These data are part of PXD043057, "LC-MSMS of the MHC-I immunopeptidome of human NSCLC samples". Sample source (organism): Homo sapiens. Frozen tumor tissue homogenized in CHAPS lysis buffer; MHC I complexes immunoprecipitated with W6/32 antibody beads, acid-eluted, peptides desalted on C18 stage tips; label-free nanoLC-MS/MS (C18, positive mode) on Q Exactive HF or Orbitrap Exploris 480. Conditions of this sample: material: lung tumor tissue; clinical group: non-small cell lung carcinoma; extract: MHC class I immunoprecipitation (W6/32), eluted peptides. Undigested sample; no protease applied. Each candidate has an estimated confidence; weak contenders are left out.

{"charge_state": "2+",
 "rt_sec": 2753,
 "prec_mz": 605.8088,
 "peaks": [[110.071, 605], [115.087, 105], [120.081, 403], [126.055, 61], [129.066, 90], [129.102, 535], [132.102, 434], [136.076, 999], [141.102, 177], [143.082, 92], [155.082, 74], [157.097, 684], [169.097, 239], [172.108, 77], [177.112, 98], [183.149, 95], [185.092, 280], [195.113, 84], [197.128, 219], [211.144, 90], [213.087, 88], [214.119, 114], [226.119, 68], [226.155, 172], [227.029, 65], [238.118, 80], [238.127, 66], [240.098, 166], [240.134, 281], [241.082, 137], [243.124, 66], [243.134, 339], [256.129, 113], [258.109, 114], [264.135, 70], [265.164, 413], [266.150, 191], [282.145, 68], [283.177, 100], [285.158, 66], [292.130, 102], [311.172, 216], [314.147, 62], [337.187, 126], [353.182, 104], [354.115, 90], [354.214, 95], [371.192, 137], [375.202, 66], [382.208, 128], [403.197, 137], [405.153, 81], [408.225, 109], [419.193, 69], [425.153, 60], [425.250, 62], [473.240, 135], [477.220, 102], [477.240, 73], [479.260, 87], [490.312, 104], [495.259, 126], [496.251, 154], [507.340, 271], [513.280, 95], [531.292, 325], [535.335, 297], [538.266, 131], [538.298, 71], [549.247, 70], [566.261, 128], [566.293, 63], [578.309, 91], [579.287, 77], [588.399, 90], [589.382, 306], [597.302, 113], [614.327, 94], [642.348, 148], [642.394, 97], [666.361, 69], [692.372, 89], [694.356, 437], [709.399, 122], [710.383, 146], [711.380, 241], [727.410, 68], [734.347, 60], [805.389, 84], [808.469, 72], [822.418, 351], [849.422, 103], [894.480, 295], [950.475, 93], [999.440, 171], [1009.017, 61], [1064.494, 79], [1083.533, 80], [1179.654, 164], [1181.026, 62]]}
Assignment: KPGTFYQQEL (0.99)
Mods: none; Calculated mass: 1209.6030 Da; Intensity explained: 32%; Cleavages seen: 7 of 9; Neutral mass: 1209.603 Da
Labelled peaks:
ion	m/z
immonium Y	136.076
b6	694.356
y1	132.102
b3-H2O	265.164
immonium F	120.081
b7	822.418
y2-H2O	243.134
b5	531.292
b5²⁺	266.150
b2	226.155
b7-NH3²⁺	403.197
y3-H2O	371.192
int. PGTFY	566.261
int. PGT	256.129
b3	283.177
b5-H2O	513.280
b8	950.475
b7-NH3	805.389
int. PGT-H2O	238.118
a6	666.361